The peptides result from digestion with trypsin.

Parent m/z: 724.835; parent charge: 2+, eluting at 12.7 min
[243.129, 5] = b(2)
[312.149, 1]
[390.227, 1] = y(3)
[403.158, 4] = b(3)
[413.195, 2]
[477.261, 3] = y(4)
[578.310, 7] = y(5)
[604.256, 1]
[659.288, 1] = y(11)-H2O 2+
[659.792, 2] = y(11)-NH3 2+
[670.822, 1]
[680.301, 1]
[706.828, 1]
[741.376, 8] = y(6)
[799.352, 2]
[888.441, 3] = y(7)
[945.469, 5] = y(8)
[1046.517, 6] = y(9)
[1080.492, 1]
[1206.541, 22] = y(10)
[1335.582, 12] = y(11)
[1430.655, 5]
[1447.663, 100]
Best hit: LEC[+57.0215]TGFYTSKDK - 0.99
Modifications: carbamidomethylation on C3
Monoisotopic mass: 1447.6653 Da
Bonds covered: 9 of 11
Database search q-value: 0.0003